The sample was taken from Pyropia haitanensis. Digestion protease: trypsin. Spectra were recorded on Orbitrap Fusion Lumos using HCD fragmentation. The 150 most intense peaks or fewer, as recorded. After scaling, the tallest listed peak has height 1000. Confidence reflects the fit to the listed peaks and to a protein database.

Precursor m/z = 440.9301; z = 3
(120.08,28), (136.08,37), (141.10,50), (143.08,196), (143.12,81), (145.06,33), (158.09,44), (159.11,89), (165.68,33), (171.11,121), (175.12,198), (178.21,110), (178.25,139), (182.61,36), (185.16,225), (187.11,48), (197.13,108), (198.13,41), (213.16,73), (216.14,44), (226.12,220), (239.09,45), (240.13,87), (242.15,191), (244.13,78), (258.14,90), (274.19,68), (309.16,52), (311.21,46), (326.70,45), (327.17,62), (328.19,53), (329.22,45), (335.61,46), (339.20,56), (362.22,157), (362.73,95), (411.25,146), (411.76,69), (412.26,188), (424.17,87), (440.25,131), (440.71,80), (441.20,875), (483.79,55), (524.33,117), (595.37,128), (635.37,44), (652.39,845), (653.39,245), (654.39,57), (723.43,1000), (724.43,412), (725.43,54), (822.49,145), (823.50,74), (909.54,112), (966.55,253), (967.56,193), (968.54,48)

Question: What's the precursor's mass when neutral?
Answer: Multiplying (m/z − 1.00728) by 3 gives a neutral mass of 1319.768 Da.

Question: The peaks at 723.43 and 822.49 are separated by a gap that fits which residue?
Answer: The distance between the peaks is 99.06, which fits the residue mass of valine (V), 99.07.

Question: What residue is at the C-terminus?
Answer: Arginine, written R.

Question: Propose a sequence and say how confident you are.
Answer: AAVLGSVAGALHVR (99%)

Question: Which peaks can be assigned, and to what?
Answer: 175.12 -> y1+, 274.19 -> y2+, 411.25 -> y3+, 524.33 -> y4+, 595.37 -> y5+, 652.39 -> y6+, 326.70 -> y6++, 723.43 -> y7+, 362.22 -> y7++, 822.49 -> y8+, 909.54 -> y9+, 966.55 -> y10+, 483.79 -> y10++, 143.08 -> b2+, 242.15 -> b3+, 412.26 -> b5+, 158.09 -> y1-NH3+, 635.37 -> y6-NH3+, 143.12 -> int(AV-CO), 145.06 -> int(GS), 159.11 -> int(SV-CO), 171.11 -> int(AV), 185.16 -> int(VL-CO), 187.11 -> int(SV), 213.16 -> int(VL), 226.12 -> int(GSV-H2O), 240.13 -> int(LGS-H2O), 244.13 -> int(GSV), 258.14 -> int(LGS), 653.39 -> y6+ isotope, 654.39 -> y6+ 2nd isotope, 724.43 -> y7+ isotope, 725.43 -> y7+ 2nd isotope, 823.50 -> y8+ isotope, 967.56 -> y10+ isotope

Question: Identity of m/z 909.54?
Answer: The ion at m/z 909.54 is y9+, corresponding to the last 9 residues (SVAGALHVR), charge 1+.

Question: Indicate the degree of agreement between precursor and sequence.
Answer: With a calculated m/z of 440.9297, the error comes to +0.8 ppm.

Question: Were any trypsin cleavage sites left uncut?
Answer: No missed sites.

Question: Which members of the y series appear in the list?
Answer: y1, y2, y3, y4, y5, y6, y7, y8, y9 and y10.